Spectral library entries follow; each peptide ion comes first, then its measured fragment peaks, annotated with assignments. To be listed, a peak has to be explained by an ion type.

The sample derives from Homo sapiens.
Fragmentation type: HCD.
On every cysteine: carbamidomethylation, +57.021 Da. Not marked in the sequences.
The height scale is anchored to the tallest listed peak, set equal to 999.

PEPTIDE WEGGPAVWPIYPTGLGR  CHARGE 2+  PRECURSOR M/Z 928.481
(973.550,999) [y9]
(1159.630,711) [y10]
(600.349,208) [y6]
(697.332,144) [b7]
(1258.700,112) [y11]
(763.413,107) [y7]
(669.337,88) [a7]
(679.320,80) [b7-H2O]
(159.092,77) [Imm-W]
(1540.842,70) [y15]
(598.263,68) [b6]
(283.142,67) [GGPA internal]
(883.413,60) [b8]
(1426.794,58) [y13]
(316.131,46) [b2]
(136.076,45) [Imm-Y]
(268.165,41) [PAV internal]
(169.098,35) [PA internal]
(430.174,35) [b4]
(175.120,33) [y1]
(855.422,32) [a8]
Posterior probability: 0.99

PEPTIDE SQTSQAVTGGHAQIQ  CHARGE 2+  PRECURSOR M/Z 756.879
(216.099,999) [b2]
(811.411,539) [y8]
(981.521,468) [y10]
(147.077,369) [y1]
(910.477,342) [y9]
(1196.610,319) [y12]
(710.361,299) [y7]
(317.147,294) [b3]
(1297.652,287) [y13]
(260.162,231) [y2]
(386.169,209) [b4-H2O]
(603.278,163) [b6]
(130.051,160) [y1-NH3]
(101.072,142) [Imm-Q]
(1092.552,141) [y11-NH3]
(1253.598,134) [b13]
(1109.572,117) [y11]
(514.228,110) [b5-H2O]
(653.338,110) [y6]
(299.137,105) [b3-H2O]
Posterior probability: 0.99